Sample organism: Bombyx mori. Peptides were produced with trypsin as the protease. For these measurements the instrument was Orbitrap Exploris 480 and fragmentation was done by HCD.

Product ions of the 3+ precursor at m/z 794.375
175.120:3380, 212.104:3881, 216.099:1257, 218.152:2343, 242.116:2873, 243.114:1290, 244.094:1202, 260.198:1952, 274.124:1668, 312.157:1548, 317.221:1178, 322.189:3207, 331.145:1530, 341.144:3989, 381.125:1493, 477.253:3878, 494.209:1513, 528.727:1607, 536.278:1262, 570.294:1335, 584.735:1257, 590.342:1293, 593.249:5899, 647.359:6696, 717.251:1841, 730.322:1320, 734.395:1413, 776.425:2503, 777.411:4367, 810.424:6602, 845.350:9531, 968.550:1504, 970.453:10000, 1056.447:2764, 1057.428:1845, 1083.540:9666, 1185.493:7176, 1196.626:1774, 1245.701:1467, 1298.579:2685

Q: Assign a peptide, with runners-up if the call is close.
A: KPESQC[+57.0215]DPNEILC[+57.0215]YGLC[+57.0215]VAK (0.99)

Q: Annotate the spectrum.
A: 970.453 [y8], 1083.540 [y9], 845.350 [b7], 1185.493 [b10], 647.359 [y6], 810.424 [y7], 593.249 [b10^2+], 212.104 [PN internal], 477.253 [y4], 1056.447 [b9], 1298.579 [b11], 218.152 [y2], 717.251 [PESQC[+57.0215]D internal], 1196.626 [y10], 274.124 [LC[+57.0215] internal], 528.727 [b9^2+], 331.145 [GLC[+57.0215] internal], 494.209 [LC[+57.0215]YG internal], 381.125 [C[+57.0215]YG internal], 570.294 [b5], 730.322 [b6], 590.342 [y5], 216.099 [SQ internal], 584.735 [b10-17^2+], 244.094 [NE internal], 317.221 [y3]

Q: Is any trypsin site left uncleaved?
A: No missed cleavages.